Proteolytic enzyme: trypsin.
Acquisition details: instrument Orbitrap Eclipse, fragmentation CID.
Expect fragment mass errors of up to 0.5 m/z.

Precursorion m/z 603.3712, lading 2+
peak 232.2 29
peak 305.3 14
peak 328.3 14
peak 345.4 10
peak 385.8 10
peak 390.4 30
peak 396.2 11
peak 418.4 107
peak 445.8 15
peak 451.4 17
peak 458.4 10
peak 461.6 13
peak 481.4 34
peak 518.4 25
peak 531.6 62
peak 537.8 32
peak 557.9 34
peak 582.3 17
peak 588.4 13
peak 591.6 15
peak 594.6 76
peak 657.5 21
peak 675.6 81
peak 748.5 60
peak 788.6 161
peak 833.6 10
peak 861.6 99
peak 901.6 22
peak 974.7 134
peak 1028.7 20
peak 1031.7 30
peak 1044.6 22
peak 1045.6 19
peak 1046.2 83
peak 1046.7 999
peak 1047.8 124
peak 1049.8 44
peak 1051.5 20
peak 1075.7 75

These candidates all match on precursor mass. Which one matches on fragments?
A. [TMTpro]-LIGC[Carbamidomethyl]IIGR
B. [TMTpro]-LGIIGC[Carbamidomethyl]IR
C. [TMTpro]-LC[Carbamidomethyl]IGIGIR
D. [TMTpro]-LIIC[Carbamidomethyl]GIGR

[TMTpro]-LIGC[Carbamidomethyl]IIGR, candidate A. Matched b and y ions per candidate: 12 for A, 4 for B, 7 for C and 9 for D.

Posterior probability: 99%
Peak annotations:
- 232.2: y2+
- 345.4: y3+
- 390.4: a1+
- 418.4: b1+
- 531.6: b2+
- 594.6: precursor-H2O++
- 675.6: y6+
- 748.5: b4+
- 788.6: y7+
- 861.6: b5+
- 974.7: b6+
- 1031.7: b7+